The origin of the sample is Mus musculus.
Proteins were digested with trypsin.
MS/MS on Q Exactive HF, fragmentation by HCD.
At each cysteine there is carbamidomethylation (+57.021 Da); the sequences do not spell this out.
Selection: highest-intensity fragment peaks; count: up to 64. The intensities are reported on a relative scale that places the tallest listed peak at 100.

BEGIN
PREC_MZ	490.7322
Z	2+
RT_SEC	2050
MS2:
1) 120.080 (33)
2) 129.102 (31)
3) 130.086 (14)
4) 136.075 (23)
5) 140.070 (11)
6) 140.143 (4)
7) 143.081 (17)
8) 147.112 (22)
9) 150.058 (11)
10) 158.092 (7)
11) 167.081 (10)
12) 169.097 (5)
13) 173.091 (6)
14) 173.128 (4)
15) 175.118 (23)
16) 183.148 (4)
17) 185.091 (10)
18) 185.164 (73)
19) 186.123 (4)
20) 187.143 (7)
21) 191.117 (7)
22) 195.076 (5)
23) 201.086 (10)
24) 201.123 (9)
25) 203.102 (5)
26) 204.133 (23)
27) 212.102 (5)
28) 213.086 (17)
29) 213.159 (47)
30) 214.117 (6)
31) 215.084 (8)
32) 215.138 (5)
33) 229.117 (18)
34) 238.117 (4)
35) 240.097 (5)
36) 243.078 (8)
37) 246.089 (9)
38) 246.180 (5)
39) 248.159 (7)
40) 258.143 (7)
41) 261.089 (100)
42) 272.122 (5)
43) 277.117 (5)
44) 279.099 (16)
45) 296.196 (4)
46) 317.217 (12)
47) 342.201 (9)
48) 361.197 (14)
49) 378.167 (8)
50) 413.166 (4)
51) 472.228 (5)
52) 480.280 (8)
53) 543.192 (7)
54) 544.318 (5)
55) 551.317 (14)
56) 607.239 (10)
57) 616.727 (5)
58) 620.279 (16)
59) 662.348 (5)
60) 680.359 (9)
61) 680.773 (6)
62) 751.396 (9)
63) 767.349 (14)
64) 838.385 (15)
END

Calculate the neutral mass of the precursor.
The value is 979.450 Da, the product of (m/z − 1.00728) and 2.

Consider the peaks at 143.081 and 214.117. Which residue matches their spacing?
The gap equals 71.036 and corresponds to alanine (A), which has a residue mass of 71.037.

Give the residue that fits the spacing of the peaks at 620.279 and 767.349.
Taking the difference yields 147.070, in agreement with phenylalanine (F), residue mass 147.068.

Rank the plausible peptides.
AAAFENMAR
Estimated confidence: highly likely

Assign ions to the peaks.
imm(F) 120.080; y1 175.118; b2 143.081; y5 620.279; y7 838.385; y6 767.349; y1-NH3 158.092; b3 214.117; a3 186.123